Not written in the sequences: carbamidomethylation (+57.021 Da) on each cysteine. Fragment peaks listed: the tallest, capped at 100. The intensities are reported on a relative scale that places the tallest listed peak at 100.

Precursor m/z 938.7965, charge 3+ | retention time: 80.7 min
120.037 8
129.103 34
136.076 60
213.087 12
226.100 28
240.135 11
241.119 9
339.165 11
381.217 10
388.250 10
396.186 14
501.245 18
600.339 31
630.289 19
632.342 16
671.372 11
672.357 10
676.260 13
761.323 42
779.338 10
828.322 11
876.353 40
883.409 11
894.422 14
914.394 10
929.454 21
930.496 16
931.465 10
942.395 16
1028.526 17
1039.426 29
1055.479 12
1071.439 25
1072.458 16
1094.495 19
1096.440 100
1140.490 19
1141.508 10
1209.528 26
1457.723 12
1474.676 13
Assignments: y1-H2O = 129.103 | immonium Y = 136.076 | b2-H2O = 240.135 | b2-NH3 = 241.119 | y3 = 388.250 | y5 = 600.339 | y6 = 671.372 | y8 = 929.454 | y17²⁺ = 931.465 | y9 = 1028.526
Candidate: KETFFNWYKDGAGLEVEEAPDLQK
Match confidence: 90%
PTMs: none | Theoretical neutral mass: 2813.3548 Da | Explained intensity: 26% | Bonds covered: 6 of 23 | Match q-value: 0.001 | Observed mass: 2813.368 Da | Order taken from the database: K1-W7, Y8-E15, P20-D21, L22-K24

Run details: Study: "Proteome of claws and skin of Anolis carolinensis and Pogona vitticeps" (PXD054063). The study covers Anolis carolinensis and Pogona vitticeps. Sample conditions: material: back skin. Digest: trypsin. The fragmentation method was HCD, and the measurements were made on Orbitrap Exploris 480.